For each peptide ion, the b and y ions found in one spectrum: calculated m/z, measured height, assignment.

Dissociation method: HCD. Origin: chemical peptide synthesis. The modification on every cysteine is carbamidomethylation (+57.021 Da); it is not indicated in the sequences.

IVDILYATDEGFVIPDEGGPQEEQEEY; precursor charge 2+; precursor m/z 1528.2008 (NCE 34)
1506.5867,100 y13; 328.1867,55 b3; 441.2708,50 b4; 1051.4215,30 y8; 554.3548,28 b5; 788.4553,20 b7; 717.4182,15 b6; 1619.6708,14 y14; 1190.5940,10 b11; 1165.4644,8 y10
182.0812,7 y1; 1004.5299,6 b9; 213.1598,5 b2; 1337.6624,5 b12

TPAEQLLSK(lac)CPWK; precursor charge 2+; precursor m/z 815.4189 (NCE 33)
430.2449,100 y3; 270.1448,51 b3; 199.1077,45 b2; 399.1874,36 b4; 527.2460,29 b5; 640.3301,21 b6; 333.1921,19 y2; 147.1128,16 y1; 753.4141,10 b7; 764.8951,5 y12^2
840.4462,4 b8; 1040.5623,3 b9

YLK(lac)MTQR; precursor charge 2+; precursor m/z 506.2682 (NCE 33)
735.3818,100 y5; 535.2657,47 y4; 175.1190,27 y1; 848.4658,23 y6; 404.2252,17 y3; 477.2708,12 b3; 424.7366,6 y6^2; 277.1547,6 b2; 368.1945,6 y5^2; 303.1775,4 y2